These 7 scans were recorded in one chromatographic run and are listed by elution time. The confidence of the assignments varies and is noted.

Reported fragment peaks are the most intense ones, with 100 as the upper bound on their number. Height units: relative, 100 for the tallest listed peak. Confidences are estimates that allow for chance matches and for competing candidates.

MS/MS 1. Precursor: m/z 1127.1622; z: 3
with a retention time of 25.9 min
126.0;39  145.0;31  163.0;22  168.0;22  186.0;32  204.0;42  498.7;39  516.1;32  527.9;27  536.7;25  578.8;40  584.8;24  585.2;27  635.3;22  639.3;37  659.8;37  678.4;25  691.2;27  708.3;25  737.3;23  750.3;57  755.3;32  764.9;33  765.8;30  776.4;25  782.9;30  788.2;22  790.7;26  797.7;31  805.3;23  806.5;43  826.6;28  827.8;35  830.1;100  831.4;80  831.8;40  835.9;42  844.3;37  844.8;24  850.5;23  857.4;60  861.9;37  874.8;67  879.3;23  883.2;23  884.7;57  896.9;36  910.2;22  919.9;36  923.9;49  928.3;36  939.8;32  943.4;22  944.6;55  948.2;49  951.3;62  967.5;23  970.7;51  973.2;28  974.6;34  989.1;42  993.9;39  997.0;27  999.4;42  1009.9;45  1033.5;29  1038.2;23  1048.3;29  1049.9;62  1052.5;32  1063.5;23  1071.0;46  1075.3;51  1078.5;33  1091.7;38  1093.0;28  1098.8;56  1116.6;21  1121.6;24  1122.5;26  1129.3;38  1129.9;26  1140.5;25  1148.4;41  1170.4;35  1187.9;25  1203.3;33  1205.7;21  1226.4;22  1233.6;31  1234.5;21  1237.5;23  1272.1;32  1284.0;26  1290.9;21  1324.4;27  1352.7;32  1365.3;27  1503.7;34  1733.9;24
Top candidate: DNEEDDDDDDHEFKFAPPSSGPINGSFARR, probability 0.40
Matched peaks: 585.2 b5-H2O, 831.4 y16(2+), 944.6 b26(3+), 948.2 b8

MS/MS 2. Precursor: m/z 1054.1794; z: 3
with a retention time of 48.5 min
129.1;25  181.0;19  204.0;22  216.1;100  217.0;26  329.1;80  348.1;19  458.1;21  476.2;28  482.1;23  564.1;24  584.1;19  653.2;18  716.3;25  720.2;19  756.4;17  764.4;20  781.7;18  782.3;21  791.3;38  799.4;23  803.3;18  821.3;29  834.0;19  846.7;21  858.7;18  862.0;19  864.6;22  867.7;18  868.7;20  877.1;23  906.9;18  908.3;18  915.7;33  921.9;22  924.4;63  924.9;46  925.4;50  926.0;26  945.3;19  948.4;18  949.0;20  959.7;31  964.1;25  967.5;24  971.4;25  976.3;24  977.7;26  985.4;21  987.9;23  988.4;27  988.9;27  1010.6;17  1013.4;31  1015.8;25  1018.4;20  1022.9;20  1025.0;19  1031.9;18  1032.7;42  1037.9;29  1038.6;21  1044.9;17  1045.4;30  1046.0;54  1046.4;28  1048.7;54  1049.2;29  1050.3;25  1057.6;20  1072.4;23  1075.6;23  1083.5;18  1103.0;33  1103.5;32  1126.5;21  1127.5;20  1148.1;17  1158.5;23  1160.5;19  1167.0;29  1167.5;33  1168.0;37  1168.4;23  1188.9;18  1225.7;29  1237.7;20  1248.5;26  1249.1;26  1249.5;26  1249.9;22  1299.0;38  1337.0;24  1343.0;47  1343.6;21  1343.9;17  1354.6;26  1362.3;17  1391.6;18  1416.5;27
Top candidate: SQIFSTYQDNQPAVNIQVYEGERPM[+15.9949]TK at M+1, probability 0.65; SQIFSTYQDNQPAVNIQ[+0.9840]VYEGERPM[+15.9949]TK, probability 0.20; SQIFSTYQDNQPAVN[+0.9840]IQVYEGERPM[+15.9949]TK, probability 0.05; SQIFSTYQDN[+0.9840]QPAVNIQVYEGERPM[+15.9949]TK, probability 0.05
Deamidation and a 13C precursor both add about 1 Da.
Matched peaks for the leading candidate: 129.1 y1-H2O, 216.1 b2, 329.1 b3, 458.1 b4-H2O, 476.2 b4, 791.3 y13(2+), 924.4 y16(2+), 988.9 y17(2+), 1046.0 y18(2+), 1103.0 y19(2+), 1126.5 y9, 1167.0 y20(2+), 1225.7 y10, 1248.5 y21(2+), 1299.0 y22(2+), 1343.0 y23(2+), 1391.6 b12-H2O, 1416.5 y24(2+)

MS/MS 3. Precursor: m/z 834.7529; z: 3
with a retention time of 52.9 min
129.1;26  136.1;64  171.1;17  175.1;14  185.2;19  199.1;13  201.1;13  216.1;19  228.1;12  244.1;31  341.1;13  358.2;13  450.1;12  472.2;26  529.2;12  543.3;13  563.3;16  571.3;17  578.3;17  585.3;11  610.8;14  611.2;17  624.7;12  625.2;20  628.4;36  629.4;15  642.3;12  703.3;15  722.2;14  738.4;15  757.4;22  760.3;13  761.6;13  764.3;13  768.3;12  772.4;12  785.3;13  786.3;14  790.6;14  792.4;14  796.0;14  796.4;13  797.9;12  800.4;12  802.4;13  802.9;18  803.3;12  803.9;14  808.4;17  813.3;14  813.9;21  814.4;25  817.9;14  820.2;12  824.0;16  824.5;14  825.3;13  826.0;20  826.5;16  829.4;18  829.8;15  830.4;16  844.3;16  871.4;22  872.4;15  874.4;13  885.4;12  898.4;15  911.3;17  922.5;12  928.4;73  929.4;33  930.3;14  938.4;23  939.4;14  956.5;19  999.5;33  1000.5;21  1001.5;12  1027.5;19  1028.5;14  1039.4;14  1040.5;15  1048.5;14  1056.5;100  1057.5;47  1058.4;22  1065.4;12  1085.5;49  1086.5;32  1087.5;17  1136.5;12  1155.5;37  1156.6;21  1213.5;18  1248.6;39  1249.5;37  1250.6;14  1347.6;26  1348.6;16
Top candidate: not identified

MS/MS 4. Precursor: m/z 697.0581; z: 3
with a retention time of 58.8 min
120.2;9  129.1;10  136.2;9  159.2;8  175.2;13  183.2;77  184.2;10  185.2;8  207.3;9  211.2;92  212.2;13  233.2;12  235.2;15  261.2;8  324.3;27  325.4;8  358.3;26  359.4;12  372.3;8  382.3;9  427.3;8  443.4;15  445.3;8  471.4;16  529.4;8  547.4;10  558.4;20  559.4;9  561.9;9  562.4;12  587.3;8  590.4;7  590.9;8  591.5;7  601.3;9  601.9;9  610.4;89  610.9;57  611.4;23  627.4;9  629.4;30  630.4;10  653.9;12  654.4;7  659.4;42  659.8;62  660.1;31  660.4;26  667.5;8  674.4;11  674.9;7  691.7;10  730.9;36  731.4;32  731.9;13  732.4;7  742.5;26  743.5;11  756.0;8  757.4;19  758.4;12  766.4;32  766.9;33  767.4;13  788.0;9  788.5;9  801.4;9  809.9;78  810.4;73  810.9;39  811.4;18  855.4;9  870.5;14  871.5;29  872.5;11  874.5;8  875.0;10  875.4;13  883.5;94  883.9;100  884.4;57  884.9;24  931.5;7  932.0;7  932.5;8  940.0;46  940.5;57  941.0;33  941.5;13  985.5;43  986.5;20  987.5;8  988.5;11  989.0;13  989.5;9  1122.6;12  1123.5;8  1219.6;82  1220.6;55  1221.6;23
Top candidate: unknown

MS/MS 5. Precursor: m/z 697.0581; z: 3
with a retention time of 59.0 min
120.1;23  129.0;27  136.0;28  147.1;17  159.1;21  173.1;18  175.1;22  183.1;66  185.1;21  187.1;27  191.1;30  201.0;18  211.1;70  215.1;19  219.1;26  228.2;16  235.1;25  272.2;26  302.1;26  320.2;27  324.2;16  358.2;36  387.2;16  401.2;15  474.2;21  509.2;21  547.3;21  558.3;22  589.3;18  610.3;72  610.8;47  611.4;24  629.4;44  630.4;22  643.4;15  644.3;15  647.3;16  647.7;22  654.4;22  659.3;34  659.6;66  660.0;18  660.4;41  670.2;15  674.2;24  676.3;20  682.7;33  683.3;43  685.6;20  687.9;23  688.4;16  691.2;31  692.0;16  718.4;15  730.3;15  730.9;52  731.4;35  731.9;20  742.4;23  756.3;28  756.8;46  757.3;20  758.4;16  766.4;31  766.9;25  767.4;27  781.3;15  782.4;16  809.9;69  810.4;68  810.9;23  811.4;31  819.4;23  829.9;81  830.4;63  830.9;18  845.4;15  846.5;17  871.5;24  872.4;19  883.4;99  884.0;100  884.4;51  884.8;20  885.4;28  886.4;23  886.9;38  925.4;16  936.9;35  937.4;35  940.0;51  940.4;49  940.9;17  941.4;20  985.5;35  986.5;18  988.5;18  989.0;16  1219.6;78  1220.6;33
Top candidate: IPLFSAAGLPHNEIGAQIAR[+14.0157], probability 0.25; IPLFSAAGLPHNE[+14.0157]IGAQIAR, probability 0.15
The fragments leave the site open.
Matched peaks for the leading candidate: 120.1 F immonium, 183.1 a2, 187.1 y3(2+), 211.1 b2, 324.2 b3, 558.3 b5, 610.3 y11(2+) or b12(2+), 629.4 y6 or b6, 659.6 y19(3+), 691.2 prec-H2O(3+), 730.9 y14(2+) or b14(2+), 742.4 y7, 766.4 y15(2+), 809.9 y16(2+), 871.5 y8, 884.0 y17(2+), 940.0 y18(2+), 985.5 y9, 986.5 y9+i, 988.5 y19(2+), 1219.6 y11, 1220.6 y11+i

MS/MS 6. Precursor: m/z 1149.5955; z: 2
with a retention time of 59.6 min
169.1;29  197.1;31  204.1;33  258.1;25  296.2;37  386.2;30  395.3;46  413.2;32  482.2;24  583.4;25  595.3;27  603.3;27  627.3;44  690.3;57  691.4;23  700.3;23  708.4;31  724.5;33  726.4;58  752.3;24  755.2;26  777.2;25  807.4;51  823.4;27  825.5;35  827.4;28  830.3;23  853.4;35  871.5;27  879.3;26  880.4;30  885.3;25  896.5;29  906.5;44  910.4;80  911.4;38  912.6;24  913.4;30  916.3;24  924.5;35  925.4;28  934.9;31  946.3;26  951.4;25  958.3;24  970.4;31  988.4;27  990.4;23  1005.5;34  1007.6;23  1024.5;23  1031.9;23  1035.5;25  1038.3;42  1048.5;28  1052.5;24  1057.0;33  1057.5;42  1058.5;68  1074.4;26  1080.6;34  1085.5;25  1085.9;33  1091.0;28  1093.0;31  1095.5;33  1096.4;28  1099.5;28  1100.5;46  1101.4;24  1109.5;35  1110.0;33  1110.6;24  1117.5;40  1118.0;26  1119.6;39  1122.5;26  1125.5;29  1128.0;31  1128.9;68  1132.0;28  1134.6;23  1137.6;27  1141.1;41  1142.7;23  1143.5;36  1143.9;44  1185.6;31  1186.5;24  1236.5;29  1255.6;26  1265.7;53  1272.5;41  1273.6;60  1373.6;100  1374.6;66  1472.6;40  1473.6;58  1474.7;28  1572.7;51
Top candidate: LTESPVVVVTSQFGYSAQQEK at M+1, probability 0.95
Residues whose order the peaks leave open: T2-V6, A17-K21
Matched peaks: 197.1 b2-H2O, 258.1 y2-H2O, 386.2 y3-H2O, 413.2 b4-H2O, 603.3 y5, 627.3 b6, 690.3 y6, 691.4 y6+i, 708.4 b7-H2O, 726.4 b7, 807.4 b8-H2O, 825.5 b8, 853.4 y7, 896.5 a9, 906.5 b9-H2O, 910.4 y8, 911.4 y8+i, 924.5 b9, 1007.6 b10-H2O, 1057.5 y9, 1093.0 y20(2+), 1185.6 y10, 1186.5 y10+i, 1255.6 y11-NH3, 1272.5 y11, 1373.6 y12, 1374.6 y12+i, 1472.6 y13

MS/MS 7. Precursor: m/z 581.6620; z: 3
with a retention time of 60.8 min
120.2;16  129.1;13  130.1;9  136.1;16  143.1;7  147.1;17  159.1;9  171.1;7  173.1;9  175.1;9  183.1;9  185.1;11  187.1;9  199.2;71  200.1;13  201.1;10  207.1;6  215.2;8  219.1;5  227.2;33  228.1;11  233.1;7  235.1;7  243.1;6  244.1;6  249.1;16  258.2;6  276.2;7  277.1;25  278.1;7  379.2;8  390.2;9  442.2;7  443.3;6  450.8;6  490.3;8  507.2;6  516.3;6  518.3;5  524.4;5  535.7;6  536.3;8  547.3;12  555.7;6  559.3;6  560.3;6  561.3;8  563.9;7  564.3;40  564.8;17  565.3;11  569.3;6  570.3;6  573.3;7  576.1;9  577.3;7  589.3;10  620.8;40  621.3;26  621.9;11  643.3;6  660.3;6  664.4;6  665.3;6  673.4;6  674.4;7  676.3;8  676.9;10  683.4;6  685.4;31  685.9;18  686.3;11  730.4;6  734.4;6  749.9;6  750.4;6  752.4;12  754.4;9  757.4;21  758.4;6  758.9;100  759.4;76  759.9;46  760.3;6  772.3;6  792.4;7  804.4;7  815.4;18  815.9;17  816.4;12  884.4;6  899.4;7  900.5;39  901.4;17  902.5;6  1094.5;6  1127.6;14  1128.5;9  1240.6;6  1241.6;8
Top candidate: LIFELGGLPERD[+14.0157]LEK, probability 0.60; LIFELGGLPE[+14.0157]RDLEK, probability 0.20; LIFELGGLPER[+14.0157]DLEK, probability 0.10
The fragments leave the site open.
Matched peaks for the leading candidate: 120.2 F immonium, 129.1 y1-H2O, 147.1 y1, 199.2 a2, 227.2 b2, 258.2 y2-H2O, 276.2 y2, 450.8 y7(2+), 507.2 y8(2+), 518.3 y4, 564.3 y10(2+), 620.8 y11(2+), 673.4 b6, 674.4 y5, 685.4 y12(2+), 730.4 b7, 734.4 b13(2+), 758.9 y13(2+), 815.4 y14(2+), 900.5 y7, 901.4 y7+i, 1127.6 y10, 1128.5 y10+i, 1240.6 y11

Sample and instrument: The peptides result from digestion with trypsin. Precursors were fragmented using HCD; instrument: Orbitrap Fusion. MS2 resolution: low (0.5 m/z tolerance).